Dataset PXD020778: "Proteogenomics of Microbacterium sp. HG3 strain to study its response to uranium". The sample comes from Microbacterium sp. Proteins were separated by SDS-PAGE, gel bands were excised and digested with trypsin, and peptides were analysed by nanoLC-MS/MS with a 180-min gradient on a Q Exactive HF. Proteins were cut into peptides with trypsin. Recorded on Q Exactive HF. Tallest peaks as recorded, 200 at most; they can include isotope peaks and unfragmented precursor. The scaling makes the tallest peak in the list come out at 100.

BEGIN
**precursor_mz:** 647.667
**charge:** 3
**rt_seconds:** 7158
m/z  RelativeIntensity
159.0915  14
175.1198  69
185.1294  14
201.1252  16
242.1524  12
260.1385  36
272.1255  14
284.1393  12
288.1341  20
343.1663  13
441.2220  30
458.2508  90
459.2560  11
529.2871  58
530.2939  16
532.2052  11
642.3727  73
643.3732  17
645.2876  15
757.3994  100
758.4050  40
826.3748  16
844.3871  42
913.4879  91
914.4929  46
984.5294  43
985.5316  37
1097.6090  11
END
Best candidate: TWDELQALAGVDLAPWR
P(correct): 0.99
Bonds covered: 11 of 16 | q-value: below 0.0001 | Observed mass: 1939.979 Da | Stretches of unproven order: T1-W2, D3-E4, Q6-A7, G10-V11, P15-W16
Peak identities: 159.0915 is Imm-W; 175.1198 is y1; 185.1294 is internal AL; 242.1524 is internal LQ; 260.1385 is a2; 272.1255 is internal GVD; 284.1393 is internal PW; 288.1341 is b2; 441.2220 is y3-NH3; 458.2508 is y3; 459.2560 is y3 iso1; 529.2871 is y4; 530.2939 is y4 iso1; 532.2052 is b4; 642.3727 is y5; 643.3732 is y5 iso1; 645.2876 is b5; 757.3994 is y6; 758.4050 is y6 iso1; 826.3748 is b7-H2O; 844.3871 is b7; 913.4879 is y8; 914.4929 is y8 iso1; 984.5294 is y9; 985.5316 is y9 iso1; 1097.6090 is y10